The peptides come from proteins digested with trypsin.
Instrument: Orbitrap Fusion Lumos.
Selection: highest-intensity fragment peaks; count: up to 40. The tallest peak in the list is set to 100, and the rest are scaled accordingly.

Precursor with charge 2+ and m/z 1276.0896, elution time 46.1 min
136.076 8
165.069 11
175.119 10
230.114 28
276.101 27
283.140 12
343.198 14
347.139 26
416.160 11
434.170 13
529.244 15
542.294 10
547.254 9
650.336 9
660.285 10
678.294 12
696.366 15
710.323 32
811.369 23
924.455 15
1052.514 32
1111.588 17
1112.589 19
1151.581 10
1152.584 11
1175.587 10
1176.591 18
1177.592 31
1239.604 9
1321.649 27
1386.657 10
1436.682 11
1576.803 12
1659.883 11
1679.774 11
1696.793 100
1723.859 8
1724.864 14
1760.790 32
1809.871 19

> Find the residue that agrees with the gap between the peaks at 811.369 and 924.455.
The observed gap, 113.086, agrees with the residue mass of leucine or isoleucine (L/I), 113.084.

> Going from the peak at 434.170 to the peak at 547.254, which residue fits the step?
Gap of 113.084 observed, consistent with residue mass 113.084 for leucine or isoleucine (L/I).

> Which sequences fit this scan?
M(+15.99)QASLMLPYDM(+15.99)SVQLTGNYNSR, almost certain

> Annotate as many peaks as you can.
| m/z | ion |
|---|---|
| 136.076 | imm(Y) |
| 175.119 | y1 |
| 276.101 | b2 |
| 283.140 | b3-CH4SO |
| 343.198 | int(QLT) |
| 347.139 | b3 |
| 416.160 | b4-H2O |
| 434.170 | b4 |
| 529.244 | b5-H2O |
| 547.254 | b5 |
| 660.285 | b6-H2O |
| 678.294 | b6 |
| 710.323 | y6 |
| 811.369 | y7 |
| 924.455 | y8 |
| 1052.514 | y9 |
| 1151.581 | y10 |
| 1152.584 | y10 iso1 |
| 1321.649 | y12-CH4SO |
| 1436.682 | y13-CH4SO |
| 1696.793 | y15-CH4SO |
| 1760.790 | y15 |
| 1809.871 | y16-CH4SO |

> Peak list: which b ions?
b2, b3, b4, b5 and b6.